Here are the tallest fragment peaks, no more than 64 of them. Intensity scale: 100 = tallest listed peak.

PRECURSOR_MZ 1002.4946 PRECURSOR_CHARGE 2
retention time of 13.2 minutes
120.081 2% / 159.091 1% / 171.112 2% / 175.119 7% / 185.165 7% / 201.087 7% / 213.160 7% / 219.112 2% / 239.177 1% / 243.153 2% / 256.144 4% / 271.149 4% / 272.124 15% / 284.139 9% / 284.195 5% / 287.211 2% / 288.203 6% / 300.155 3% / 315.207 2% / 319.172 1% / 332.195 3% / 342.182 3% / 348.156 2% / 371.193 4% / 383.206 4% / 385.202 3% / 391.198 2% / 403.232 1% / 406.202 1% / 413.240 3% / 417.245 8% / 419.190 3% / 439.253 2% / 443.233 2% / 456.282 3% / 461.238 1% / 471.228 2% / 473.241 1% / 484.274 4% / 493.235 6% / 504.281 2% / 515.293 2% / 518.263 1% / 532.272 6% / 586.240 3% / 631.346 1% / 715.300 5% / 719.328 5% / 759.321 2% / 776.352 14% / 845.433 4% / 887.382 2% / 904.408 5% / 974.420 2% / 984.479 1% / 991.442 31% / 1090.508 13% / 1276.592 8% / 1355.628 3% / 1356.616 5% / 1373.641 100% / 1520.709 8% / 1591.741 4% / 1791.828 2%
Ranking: {"LVAEAFPWVSQGPESSGSR": "99%"}
Mods: none; Error: -0.1 ppm; Residues whose order the peaks leave open: L1-V2, P13-E14, G17-S18
Interpreted peaks: y1+ +R 175.119, y3+ +GS 319.172, y4+ +S 406.202, y5+ +S 493.235, y7+ +PE 719.328, y8+ +G 776.352, y9+ +Q 904.408, y10+ +S 991.442, y11+ +V 1090.508, y12+ +W 1276.592, y13+ +P 1373.641, y14+ +F 1520.709, y15+ +A 1591.741, y17+ +AE 1791.828, b2+ +LV 213.160, b3+ +A 284.195, b4+ +E 413.240, b5+ +A 484.274, b6+ +F 631.346, y8-NH3+ 759.321, y9-NH3+ 887.382, y10-NH3+ 974.420, y13-H2O+ 1355.628, y13-NH3+ 1356.616, a2+ 185.165, a5+ 456.282, internal VA 171.112, internal AE 201.087, internal AF 219.112, internal PW-CO 256.144, internal AEA 272.124, internal PW 284.139, internal VAE 300.155, internal EAF 348.156, internal VAEA 371.193, internal PWV 383.206, internal AEAF 419.190, immonium F 120.081, immonium W 159.091

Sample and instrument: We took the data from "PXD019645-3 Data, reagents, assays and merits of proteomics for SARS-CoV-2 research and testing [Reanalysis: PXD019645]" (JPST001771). Cell lysates digested, peptides fractionated into many fractions (possibly stable isotope labelled), analysed by LC-MS/MS on an Orbitrap Fusion Lumos; reanalysed with MaxQuant. Experimental condition: material: cells. The digestion used trypsin. Mass spectrometer: Orbitrap Fusion Lumos.